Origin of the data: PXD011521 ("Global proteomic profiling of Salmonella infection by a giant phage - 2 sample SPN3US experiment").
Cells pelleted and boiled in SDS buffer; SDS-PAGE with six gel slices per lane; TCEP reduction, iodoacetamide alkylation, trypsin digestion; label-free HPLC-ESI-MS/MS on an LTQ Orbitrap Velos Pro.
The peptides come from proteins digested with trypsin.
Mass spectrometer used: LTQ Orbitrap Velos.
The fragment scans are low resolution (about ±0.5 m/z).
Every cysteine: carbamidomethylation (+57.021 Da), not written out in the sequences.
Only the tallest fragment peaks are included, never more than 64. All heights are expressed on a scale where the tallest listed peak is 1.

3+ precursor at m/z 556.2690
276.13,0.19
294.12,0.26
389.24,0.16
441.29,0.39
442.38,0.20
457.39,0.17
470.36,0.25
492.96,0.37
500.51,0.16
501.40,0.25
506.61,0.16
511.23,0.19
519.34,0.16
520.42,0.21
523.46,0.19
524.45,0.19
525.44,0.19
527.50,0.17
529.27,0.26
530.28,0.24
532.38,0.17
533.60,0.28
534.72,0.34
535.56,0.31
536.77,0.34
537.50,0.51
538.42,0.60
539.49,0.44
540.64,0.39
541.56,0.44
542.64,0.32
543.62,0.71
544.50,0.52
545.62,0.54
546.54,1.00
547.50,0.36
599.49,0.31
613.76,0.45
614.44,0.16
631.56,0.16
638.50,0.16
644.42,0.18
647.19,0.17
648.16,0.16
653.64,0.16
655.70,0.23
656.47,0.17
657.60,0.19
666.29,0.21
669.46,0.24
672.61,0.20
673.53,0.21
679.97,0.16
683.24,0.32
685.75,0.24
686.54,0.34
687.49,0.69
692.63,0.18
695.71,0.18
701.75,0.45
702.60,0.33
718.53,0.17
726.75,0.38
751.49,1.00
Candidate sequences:
1) VDAALADKEAELM(+15.99)QF (confidence 0.99)
Modifications: oxidation on M13
Elemental formula: C72H115N17O26S
Calculated mass: 1665.7920 Da
Precursor error: -4.1 ppm
Bonds covered: 8 of 14
Stretches of unproven order: V1-L5, K8-E9, E11-L12
Labelled peaks:
294.12 → y2 +QF
441.29 → y3 +M(+15.99)
683.24 → y5 +EL
506.61 → y8++ +KEA
599.49 → y10++ +AD
470.36 → b5
541.56 → b6 +A
457.39 → b9++ +DKE
492.96 → b10++ +A
613.76 → b12++ +EL
687.49 → b13++ +M(+15.99)
751.49 → b14++ +Q